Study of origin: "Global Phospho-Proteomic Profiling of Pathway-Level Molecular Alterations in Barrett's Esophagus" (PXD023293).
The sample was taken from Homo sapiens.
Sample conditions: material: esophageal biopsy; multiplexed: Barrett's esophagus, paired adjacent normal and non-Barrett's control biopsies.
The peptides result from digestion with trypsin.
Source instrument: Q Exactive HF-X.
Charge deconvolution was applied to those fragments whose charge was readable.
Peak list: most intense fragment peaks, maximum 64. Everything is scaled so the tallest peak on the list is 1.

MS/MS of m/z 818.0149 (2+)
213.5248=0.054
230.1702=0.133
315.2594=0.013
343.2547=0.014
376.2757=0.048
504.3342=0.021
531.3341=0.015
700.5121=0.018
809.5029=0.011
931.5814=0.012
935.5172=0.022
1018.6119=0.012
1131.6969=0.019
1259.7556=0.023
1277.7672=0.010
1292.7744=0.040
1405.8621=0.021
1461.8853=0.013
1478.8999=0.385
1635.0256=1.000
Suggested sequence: [TMT6plex]-LK[TMT6plex]C[Carbamidomethyl]ASLQK[TMT6plex]
Certainty: 0.90
Modifications: a TMT 6/10/11-plex tag on the N-terminus, a TMT 6/10/11-plex tag on K2, carbamidomethylation on C3 and a TMT 6/10/11-plex tag on K8
Theoretical neutral mass: 1634.0158 Da
Precursor error: -0.3 ppm
Cleavages seen: 6 of 7
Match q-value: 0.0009
Source protein: Albumin (ALB, P02768)
Organism: Homo sapiens
Measured neutral mass: 1634.015 Da
Order not shown by the fragments: C3-A4
Ion assignments: 1635.0256 (precursor), 230.1702 (tag ion), 376.2757 (y1), 1292.7744 (y7), 1259.7556 (b7), 935.5172 (y6), 504.3342 (y2), 1131.6969 (b6), 700.5121 (b2), 343.2547 (b1), 315.2594 (a1), 931.5814 (b4), 1018.6119 (b5), 809.5029 (precursor-17^2)